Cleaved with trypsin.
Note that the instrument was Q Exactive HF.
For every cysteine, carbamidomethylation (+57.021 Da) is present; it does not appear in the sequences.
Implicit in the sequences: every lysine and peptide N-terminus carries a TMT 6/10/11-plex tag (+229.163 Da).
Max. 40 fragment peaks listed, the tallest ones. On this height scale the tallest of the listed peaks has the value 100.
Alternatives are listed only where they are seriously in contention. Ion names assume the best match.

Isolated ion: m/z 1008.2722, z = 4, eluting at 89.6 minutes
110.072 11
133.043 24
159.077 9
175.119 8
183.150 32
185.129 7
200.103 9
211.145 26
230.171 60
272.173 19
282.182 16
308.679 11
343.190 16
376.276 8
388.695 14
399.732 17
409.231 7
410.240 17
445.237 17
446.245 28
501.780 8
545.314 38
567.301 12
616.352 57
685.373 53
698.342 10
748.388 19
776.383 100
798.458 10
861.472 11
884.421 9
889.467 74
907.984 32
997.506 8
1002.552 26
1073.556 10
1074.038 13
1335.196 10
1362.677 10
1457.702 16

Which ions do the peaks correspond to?
110.072: imm(H) | 133.043: imm(C(cam)) | 159.077: internal AS | 175.119: y1 | 183.150: internal PL-28 | 185.129: internal LA | 200.103: internal AQ | 211.145: internal PL | 230.171: tag ion | 272.173: y2 | 282.182: internal PLA | 409.231: y3 | 410.240: internal PLAQ | 446.245: b2 | 545.314: b3 | 567.301: y5 | 616.352: b4 | 698.342: y6 | 748.388: a5 | 776.383: b5 | 861.472: a6 | 884.421: y7 | 889.467: b6 | 907.984: y13^2 | 997.506: y8 | 1002.552: b7 | 1362.677: b11 | 1457.702: y12

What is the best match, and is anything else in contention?
SEVACLLASSDPLAQISEDKPYAELWMGTHPR
Estimated confidence: 0.99
Lower-ranked matches: none close

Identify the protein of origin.
Mannose-6-phosphate isomerase (Mpi, Q924M7), residues 25 to 56.

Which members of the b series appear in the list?
b2, b3, b4, b5, b6, b7 and b11.

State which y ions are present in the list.
y1, y2, y3, y5, y6, y7, y8, y12 and y13.